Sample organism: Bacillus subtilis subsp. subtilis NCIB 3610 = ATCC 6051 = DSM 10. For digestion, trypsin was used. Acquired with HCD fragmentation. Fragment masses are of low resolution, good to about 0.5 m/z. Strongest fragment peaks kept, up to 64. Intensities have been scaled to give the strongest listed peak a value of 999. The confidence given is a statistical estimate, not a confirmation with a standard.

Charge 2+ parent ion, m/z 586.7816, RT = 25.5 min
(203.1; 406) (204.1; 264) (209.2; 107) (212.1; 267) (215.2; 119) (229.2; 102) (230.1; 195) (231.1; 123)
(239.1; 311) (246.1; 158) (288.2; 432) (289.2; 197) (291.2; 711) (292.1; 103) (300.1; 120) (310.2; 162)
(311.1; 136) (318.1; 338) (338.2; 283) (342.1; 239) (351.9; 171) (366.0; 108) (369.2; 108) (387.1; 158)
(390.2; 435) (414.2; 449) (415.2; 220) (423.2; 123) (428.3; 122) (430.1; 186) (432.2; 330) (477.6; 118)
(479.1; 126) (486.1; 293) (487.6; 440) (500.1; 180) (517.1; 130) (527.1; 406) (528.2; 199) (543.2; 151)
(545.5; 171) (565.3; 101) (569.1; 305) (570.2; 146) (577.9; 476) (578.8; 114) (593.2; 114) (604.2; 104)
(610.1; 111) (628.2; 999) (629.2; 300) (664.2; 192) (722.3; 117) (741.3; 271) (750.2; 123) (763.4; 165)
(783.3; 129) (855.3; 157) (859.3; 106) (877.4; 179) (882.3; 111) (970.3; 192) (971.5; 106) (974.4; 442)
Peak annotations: {"y3 +SGK": 291.2, "y4 +V": 390.2, "y5 +H": 527.1, "y6 +T": 628.2, "y7 +I": 741.3, "y8 +N": 855.3, "y8(2+)": 428.3, "y9 +D": 970.3, "b2 +SD": 203.1, "b3 +D": 318.1, "b4 +N": 432.2, "b7 +ITH": 783.3, "b8 +V": 882.3, "b3-18": 300.1, "b4-18": 414.2, "parent-18(2+)": 577.9, "y9 isotope": 971.5}
Best hit: SDDNITHVSGK, almost certain, 99%
PTMs: none
Monoisotopic mass: 1171.5469 Da
Mass error: +1.5 ppm
Intensity explained: 40%
Cleavages seen: 7 of 10
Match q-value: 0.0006
From protein: Ribosome-binding ATPase YchF (ychF, P37518)
Residues: 108-118
Measured neutral mass: 1171.549 Da
Cleavage: one end was not made by the enzyme
Order not shown by the fragments: S1-D2, S9-K11